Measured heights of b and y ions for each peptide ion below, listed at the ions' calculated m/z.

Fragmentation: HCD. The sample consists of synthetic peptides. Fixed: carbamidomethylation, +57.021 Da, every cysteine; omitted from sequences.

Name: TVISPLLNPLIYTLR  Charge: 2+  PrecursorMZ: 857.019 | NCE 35
[
[175.119, 24.1] = y1
[201.123, 100.0] = b2
[288.203, 5.1] = y2
[314.207, 12.1] = b3
[389.251, 4.1] = y3
[401.239, 9.3] = b4
[438.271, 16.4] = y7^2
[498.292, 3.3] = b5
[552.314, 13.1] = y4
[656.903, 9.1] = y11^2
[665.398, 6.0] = y5
[700.419, 4.0] = y12^2
[875.535, 47.7] = y7
[989.578, 37.2] = y8
[1102.662, 16.7] = y9
[1312.799, 44.6] = y11
[1399.831, 19.8] = y12
[1512.915, 8.8] = y13
]

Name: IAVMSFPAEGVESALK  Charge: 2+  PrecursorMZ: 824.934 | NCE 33
[
[147.113, 4.1] = y1
[185.128, 45.3] = b2
[260.197, 2.3] = y2
[284.197, 31.2] = b3
[331.234, 1.7] = y3
[415.237, 1.9] = b4
[418.266, 8.3] = y4
[500.769, 11.1] = y10^2
[502.269, 2.1] = b5
[547.309, 9.4] = y5
[574.303, 5.5] = y11^2
[646.377, 1.7] = y6
[649.338, 2.0] = b6
[683.340, 0.7] = y13^2
[703.398, 12.0] = y7
[768.392, 0.7] = y15^2
[832.441, 6.8] = y8
[903.478, 7.9] = y9
[1000.531, 100.0] = y10
[1147.599, 18.0] = y11
[1234.631, 29.0] = y12
[1365.672, 16.1] = y13
[1464.740, 2.8] = y14
[1535.777, 1.1] = y15
]

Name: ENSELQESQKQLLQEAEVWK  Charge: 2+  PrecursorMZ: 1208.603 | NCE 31
[
[147.113, 11.1] = y1
[244.093, 7.7] = b2
[331.125, 7.8] = b3
[333.192, 100.0] = y2
[432.261, 36.9] = y3
[460.167, 19.7] = b4
[561.303, 21.4] = y4
[573.251, 15.0] = b5
[587.273, 2.6] = b10^2
[632.340, 28.5] = y5
[651.302, 1.7] = b11^2
[701.310, 11.1] = b6
[707.844, 2.3] = b12^2
[761.383, 21.4] = y6
[764.386, 2.6] = b13^2
[828.415, 2.4] = b14^2
[830.353, 12.0] = b7
[858.452, 2.2] = y14^2
[889.441, 29.1] = y7
[892.937, 7.8] = b15^2
[917.385, 2.8] = b8
[922.481, 8.0] = y15^2
[928.455, 5.0] = b16^2
[979.023, 14.6] = y16^2
[992.977, 10.2] = b17^2
[1002.525, 27.6] = y8
[1043.544, 4.7] = y17^2
[1045.443, 4.6] = b9
[1087.060, 4.6] = y18^2
[1115.609, 19.5] = y9
[1135.550, 6.4] = b19^2
[1144.082, 2.7] = y19^2
[1173.538, 5.0] = b10
[1243.668, 17.4] = y10
[1301.597, 8.6] = b11
[1371.763, 12.7] = y11
[1414.681, 9.5] = b12
[1499.822, 5.5] = y12
[1527.765, 5.6] = b13
[1586.854, 9.6] = y13
[1715.896, 5.2] = y14
]

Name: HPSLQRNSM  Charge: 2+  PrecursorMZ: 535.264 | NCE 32
[
[235.119, 65.1] = b2
[237.090, 10.7] = y2
[460.738, 12.2] = b8^2
[466.735, 39.8] = y8^2
[507.234, 4.5] = y4
[635.293, 9.6] = y5
[748.377, 19.1] = y6
[835.409, 70.1] = y7
[932.462, 100.0] = y8
]

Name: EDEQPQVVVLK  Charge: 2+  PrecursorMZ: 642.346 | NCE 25
[
[147.113, 5.4] = y1
[245.077, 6.6] = b2
[260.197, 6.7] = y2
[359.265, 9.1] = y3
[374.119, 5.7] = b3
[391.760, 13.1] = y7^2
[455.790, 1.4] = y8^2
[458.334, 9.5] = y4
[502.178, 6.9] = b4
[557.402, 3.9] = y5
[577.824, 0.3] = y10^2
[685.461, 3.2] = y6
[727.289, 0.2] = b6
[782.513, 100.0] = y7
[826.358, 1.4] = b7
[910.572, 6.6] = y8
[925.426, 1.6] = b8
[1024.495, 1.5] = b9
[1039.615, 7.6] = y9
[1137.579, 0.8] = b10
[1154.642, 0.6] = y10
]

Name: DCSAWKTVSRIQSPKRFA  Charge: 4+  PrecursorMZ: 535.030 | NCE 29
[
[276.065, 16.1] = b2
[363.097, 2.5] = b3
[463.937, 4.8] = y12^3
[478.238, 2.2] = b12^3
[506.635, 4.9] = y13^3
[568.662, 15.8] = y14^3
[592.341, 14.7] = y15^3
[595.344, 11.2] = y10^2
[621.351, 100.0] = y16^3
[644.878, 9.6] = y11^2
[674.695, 8.0] = y17^3
[695.402, 21.9] = y12^2
[759.449, 6.2] = y13^2
[852.489, 3.4] = y14^2
]

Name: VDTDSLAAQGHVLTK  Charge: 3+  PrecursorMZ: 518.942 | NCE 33
[
[147.113, 40.3] = y1
[215.103, 98.4] = b2
[248.160, 35.8] = y2
[299.190, 4.8] = y5^2
[316.150, 15.3] = b3
[327.700, 4.7] = y6^2
[361.245, 29.6] = y3
[391.730, 4.9] = y7^2
[427.248, 20.8] = y8^2
[431.177, 3.3] = b4
[460.313, 19.0] = y4
[462.767, 38.1] = y9^2
[562.825, 38.1] = y11^2
[597.372, 15.6] = y5
[620.338, 18.3] = y12^2
[654.393, 59.9] = y6
[670.862, 28.3] = y13^2
[728.376, 37.3] = y14^2
[782.452, 45.2] = y7
[853.489, 88.7] = y8
[924.526, 100.0] = y9
[1037.610, 15.3] = y10
[1124.642, 13.3] = y11
[1239.669, 3.5] = y12
]

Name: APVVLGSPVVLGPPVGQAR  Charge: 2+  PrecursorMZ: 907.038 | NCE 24
[
[169.097, 7.4] = b2
[175.119, 6.7] = y1
[246.156, 4.8] = y2
[268.166, 24.2] = b3
[367.234, 47.1] = b4
[431.236, 8.6] = y4
[480.318, 42.9] = b5
[537.340, 23.5] = b6
[595.356, 3.0] = y12^2
[624.372, 42.2] = b7
[627.357, 4.6] = y6
[723.925, 2.8] = y15^2
[724.410, 42.1] = y7
[773.459, 6.6] = y16^2
[781.432, 69.8] = y8
[820.493, 11.5] = b9
[894.516, 34.6] = y9
[919.561, 16.4] = b10
[993.584, 18.3] = y10
[1032.645, 16.5] = b11
[1089.667, 12.1] = b12
[1189.705, 100.0] = y12
[1276.737, 24.0] = y13
[1333.759, 75.4] = y14
[1446.843, 23.8] = y15
[1545.911, 6.0] = y16
]

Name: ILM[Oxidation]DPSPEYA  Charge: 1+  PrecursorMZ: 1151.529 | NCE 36
[
[227.175, 57.3] = b2
[253.118, 53.0] = y2
[374.211, 23.8] = b3
[382.161, 5.9] = y3
[479.214, 100.0] = y4
[489.238, 25.6] = b4
[566.246, 12.7] = y5
[586.291, 4.6] = b5
[663.298, 12.9] = y6
[673.323, 3.2] = b6
[778.325, 1.2] = y7
[899.418, 1.3] = b8
]

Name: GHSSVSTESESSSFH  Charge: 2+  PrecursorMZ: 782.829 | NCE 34
[
[156.077, 70.2] = y1
[195.088, 100.0] = b2
[282.120, 28.8] = b3
[303.145, 18.5] = y2
[369.152, 9.3] = b4
[390.177, 13.1] = y3
[468.220, 8.8] = b5
[477.209, 11.5] = y4
[501.212, 0.5] = b10^2
[555.252, 5.4] = b6
[564.241, 15.0] = y5
[642.273, 0.9] = y12^2
[656.300, 1.6] = b7
[693.284, 4.2] = y6
[754.318, 2.2] = y14^2
[780.316, 10.1] = y7
[785.342, 3.0] = b8
[872.374, 1.7] = b9
[909.358, 3.7] = y8
[1001.417, 1.8] = b10
[1010.406, 5.5] = y9
[1088.449, 1.0] = b11
[1097.438, 16.6] = y10
[1175.481, 0.5] = b12
[1196.507, 4.0] = y11
[1262.513, 0.9] = b13
[1283.539, 6.8] = y12
[1370.571, 12.7] = y13
[1409.582, 0.8] = b14
]

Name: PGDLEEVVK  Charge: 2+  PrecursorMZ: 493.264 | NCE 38
[
[147.113, 100.0] = y1
[155.081, 44.5] = b2
[246.181, 46.3] = y2
[270.108, 79.8] = b3
[345.250, 17.7] = y3
[383.193, 20.3] = b4
[474.292, 20.6] = y4
[512.235, 30.0] = b5
[603.335, 17.5] = y5
[641.278, 50.5] = b6
[716.419, 20.5] = y6
[740.346, 20.3] = b7
[831.446, 20.2] = y7
[888.467, 73.2] = y8
]

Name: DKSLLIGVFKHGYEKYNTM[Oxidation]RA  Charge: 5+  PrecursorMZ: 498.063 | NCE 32
[
[244.129, 9.7] = b2
[331.161, 7.3] = b3
[386.176, 1.7] = y6^2
[393.191, 3.5] = y3
[444.245, 38.7] = b4
[450.224, 7.7] = y7^2
[462.547, 7.9] = y11^3
[494.239, 7.0] = y4
[505.245, 4.1] = y12^3
[514.745, 2.9] = y8^2
[554.268, 20.3] = y13^3
[557.329, 56.3] = b5
[587.291, 11.0] = y14^3
[606.298, 100.0] = y15^3
[608.282, 17.1] = y5
[624.788, 20.0] = y10^2
[643.993, 15.6] = y16^3
[693.317, 43.7] = y11^2
[727.435, 2.7] = b7
[757.364, 7.0] = y12^2
[771.345, 15.8] = y6
[830.899, 13.5] = y13^2
[899.440, 2.6] = y7
[908.944, 6.0] = y15^2
[1248.568, 2.1] = y10
]

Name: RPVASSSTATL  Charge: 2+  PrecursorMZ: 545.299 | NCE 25
[
[132.102, 13.1] = y1
[233.150, 60.7] = y2
[304.187, 3.1] = y3
[353.230, 2.9] = b3
[393.709, 6.2] = b8^2
[405.234, 1.3] = y4
[424.267, 2.0] = b4
[429.227, 16.7] = b9^2
[479.751, 53.0] = b10^2
[511.299, 2.3] = b5
[598.331, 2.9] = b6
[685.363, 9.2] = b7
[786.410, 23.9] = b8
[857.448, 100.0] = b9
[958.495, 22.9] = b10
]